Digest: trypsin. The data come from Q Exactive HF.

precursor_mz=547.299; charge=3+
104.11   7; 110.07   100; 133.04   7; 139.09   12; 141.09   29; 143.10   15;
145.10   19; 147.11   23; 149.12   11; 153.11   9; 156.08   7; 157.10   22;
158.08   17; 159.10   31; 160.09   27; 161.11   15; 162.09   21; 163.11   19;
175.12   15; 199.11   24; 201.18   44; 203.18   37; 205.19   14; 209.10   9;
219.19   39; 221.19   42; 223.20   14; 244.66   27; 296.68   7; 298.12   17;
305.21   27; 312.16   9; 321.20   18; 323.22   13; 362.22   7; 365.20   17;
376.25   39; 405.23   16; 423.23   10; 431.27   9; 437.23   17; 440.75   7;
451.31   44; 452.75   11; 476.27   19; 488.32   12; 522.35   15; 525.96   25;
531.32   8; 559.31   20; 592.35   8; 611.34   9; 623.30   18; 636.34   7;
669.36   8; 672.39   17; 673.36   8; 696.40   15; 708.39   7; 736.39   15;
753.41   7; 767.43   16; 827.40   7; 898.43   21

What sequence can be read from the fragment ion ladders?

Precursor m/z 547.299 at 3+ works out to 1638.875 Da neutral mass.

y ladder from the C-terminus, baseline water + proton = 19.018:
y1 451.31: +432.29 = K(+304.21)
y2 522.35: +71.04 = A
y? 696.40: +174.05 = maybe S + S
y? 767.43: +71.03 = A
Whole peptide (MH+) minus the last y ion: 872.45 = a gap, left open

b series, read from the N-terminus, beginning at a proton (1.007):
b2 476.27: +475.26 = a mass that would fit G + N, after taking off the terminal +304.21
b3 623.30: +147.03 = M(+15.99)
b4 736.39: +113.09 = L/I

b 736.39 plus y 767.43 differs from the neutral mass plus two protons by 137.07 = H

These steps get as far as [475.26]M(ox)LHA[174.05]AK(itraq8), leaving the gaps open. L stands for leucine or isoleucine, which have the same mass.

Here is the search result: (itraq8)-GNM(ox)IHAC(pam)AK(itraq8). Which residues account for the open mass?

Gap 475.26 -> (itraq8)-GN (475.270)
Gap 174.05 -> C(pam) (174.046)
Its calculated mass is 1638.880 Da, and the precursor gives 1638.875.

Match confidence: 90%
Interpreted peaks: 110.07 [immonium H], 305.21 [intact tag], 437.23 [b5^2+], 451.31 [y1], 452.75 [y5^2+], 476.27 [b2], 522.35 [y2], 525.96 [p-64^3+], 559.31 [b3-64], 623.30 [b3], 672.39 [b4-64], 696.40 [y3], 708.39 [a4], 736.39 [b4], 767.43 [y4]